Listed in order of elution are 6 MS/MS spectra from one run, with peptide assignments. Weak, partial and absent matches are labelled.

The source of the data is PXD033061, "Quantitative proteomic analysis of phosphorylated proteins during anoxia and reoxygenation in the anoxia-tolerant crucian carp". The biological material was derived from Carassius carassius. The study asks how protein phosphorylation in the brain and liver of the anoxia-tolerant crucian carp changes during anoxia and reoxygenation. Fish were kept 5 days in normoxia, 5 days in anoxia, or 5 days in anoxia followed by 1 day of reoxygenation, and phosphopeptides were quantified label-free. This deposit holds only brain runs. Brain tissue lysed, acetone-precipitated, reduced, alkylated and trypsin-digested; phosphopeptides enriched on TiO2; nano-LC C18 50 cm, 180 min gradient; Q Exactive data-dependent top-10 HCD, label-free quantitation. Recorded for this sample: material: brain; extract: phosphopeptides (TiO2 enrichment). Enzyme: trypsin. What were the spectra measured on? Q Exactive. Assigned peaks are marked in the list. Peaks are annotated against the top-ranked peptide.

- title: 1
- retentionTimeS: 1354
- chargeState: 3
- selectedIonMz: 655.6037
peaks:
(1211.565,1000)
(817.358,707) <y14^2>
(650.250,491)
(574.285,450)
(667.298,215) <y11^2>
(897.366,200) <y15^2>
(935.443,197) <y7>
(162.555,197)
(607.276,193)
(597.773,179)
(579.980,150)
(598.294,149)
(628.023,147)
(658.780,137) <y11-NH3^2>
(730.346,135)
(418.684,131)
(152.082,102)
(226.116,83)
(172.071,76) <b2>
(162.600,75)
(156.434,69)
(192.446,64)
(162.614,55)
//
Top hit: GNC[+57.0215]GQDSSSHSWIQC[+57.0215]NK
Estimated probability: 0.90
Mods: carbamidomethylation on C3 and carbamidomethylation on C15
Elemental formula: C77H117N27O30S2
Error: -0.4 ppm
Explained intensity: 29%

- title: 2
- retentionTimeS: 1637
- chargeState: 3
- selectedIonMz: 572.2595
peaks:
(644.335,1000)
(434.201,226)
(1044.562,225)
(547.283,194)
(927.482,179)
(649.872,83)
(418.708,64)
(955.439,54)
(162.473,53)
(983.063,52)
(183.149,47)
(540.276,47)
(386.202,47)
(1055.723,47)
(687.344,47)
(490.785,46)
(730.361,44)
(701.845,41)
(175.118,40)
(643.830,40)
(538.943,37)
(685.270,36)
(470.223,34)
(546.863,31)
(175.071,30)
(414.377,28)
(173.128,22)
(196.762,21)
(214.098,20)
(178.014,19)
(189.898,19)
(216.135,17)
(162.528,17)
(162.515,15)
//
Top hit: no confident match

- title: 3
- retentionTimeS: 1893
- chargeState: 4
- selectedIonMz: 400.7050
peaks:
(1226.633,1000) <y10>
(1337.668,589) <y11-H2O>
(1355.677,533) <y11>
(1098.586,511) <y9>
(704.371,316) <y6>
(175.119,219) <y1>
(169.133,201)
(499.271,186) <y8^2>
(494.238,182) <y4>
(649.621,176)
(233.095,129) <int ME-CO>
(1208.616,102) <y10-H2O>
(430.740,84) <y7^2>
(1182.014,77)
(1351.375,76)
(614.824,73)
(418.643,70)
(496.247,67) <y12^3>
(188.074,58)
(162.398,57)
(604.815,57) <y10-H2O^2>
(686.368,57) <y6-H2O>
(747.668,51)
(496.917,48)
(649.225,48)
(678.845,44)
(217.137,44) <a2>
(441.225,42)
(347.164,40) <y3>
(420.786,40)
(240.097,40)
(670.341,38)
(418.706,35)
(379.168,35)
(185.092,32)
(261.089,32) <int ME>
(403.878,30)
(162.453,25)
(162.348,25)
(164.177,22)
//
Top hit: LMEQTHRPLFGDR
Estimated probability: 0.98
Mods: none
Elemental formula: C69H110N22O20S
Error: -4.9 ppm
Explained intensity: 76%

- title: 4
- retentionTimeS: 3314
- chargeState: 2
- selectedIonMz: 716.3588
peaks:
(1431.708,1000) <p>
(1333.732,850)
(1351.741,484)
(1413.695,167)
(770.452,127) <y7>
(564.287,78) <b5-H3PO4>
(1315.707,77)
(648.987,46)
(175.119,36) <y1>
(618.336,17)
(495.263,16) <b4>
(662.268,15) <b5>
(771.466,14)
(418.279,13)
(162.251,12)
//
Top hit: [-17.0265]-QQVRS[+79.9663]PVTNIAR
Estimated probability: 0.90
Mods: cyclisation to pyroglutamate on the N-terminus and phosphorylation on S5
Elemental formula: C57H99N20O21P
Error: -0.1 ppm
Explained intensity: 43%

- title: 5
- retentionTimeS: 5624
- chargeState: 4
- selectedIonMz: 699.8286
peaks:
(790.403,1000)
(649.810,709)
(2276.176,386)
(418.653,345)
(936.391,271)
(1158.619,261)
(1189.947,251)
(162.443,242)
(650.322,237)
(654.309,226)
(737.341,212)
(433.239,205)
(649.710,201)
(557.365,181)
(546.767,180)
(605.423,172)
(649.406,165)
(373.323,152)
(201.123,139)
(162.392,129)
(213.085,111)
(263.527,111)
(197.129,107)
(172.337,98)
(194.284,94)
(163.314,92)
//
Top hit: none found

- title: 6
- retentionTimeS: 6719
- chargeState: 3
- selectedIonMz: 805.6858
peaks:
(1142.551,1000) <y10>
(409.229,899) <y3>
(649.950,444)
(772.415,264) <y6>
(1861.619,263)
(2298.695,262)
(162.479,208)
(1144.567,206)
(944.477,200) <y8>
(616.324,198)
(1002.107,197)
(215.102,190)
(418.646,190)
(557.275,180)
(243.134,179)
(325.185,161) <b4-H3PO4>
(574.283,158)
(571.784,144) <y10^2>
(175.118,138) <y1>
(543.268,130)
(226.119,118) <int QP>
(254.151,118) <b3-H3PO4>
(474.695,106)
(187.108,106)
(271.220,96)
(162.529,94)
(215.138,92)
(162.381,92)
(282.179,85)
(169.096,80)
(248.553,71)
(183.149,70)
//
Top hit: ALS[+79.9663]AMFDSQNQPTGDSYIPHR
Estimated probability: 0.60
Close rivals: ALSAMFDS[+79.9663]QNQPTGDSYIPHR [0.30]
Same sequence; the site is what is uncertain.